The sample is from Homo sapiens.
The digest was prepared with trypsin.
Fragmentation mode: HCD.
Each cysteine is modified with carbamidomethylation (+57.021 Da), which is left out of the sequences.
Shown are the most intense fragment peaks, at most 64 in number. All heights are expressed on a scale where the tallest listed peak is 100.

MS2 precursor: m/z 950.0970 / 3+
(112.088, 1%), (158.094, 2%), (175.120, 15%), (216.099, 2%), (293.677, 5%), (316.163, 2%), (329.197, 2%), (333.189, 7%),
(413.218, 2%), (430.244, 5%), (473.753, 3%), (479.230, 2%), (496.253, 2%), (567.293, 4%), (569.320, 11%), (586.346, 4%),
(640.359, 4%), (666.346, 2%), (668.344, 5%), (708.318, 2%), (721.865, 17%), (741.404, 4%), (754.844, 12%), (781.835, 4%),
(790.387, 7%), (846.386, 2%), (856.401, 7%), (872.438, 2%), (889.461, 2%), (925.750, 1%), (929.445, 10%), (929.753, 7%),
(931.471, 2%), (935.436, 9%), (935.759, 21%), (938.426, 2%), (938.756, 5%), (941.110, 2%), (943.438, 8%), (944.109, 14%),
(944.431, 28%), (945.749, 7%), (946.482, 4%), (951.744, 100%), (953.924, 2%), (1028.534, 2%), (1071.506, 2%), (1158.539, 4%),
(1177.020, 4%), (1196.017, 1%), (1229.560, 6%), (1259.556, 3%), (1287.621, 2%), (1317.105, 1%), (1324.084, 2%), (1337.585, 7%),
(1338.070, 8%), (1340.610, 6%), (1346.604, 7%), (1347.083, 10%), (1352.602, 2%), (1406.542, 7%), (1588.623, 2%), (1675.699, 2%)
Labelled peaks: y1 = 175.120 | y3 = 333.189 | y4 = 496.253 | y5 = 567.293 | y6 = 668.344 | y8 = 856.401 | y9 = 943.438 | y10 = 1071.506 | y11 = 1158.539 | y12 = 1229.560 | b23^2 = 1177.020 | b26^2 = 1337.585 | y1-NH3 = 158.094 | y3-NH3 = 316.163 | y4-NH3 = 479.230 | prec-H2O^3 = 944.109 | prec-NH3^3 = 944.431 | imm(R-NH3) = 112.088
Peptide: AGQCVIGLQMGTN[Deamidated]KCASQSGMTAYGTR (confidence 35%) / AGQ[Deamidated]CVIGLQMGTNKCASQSGMTAYGTR (confidence 20%) / AGQCVIGLQ[Deamidated]MGTNKCASQSGMTAYGTR (confidence 15%) / AGQCVIGLQMGTNKCASQSGMTAYGTR picked at isotope +1 (confidence 15%)
Source protein: Calponin-2 (CNN2, Q99439) | Protein positions: 161-187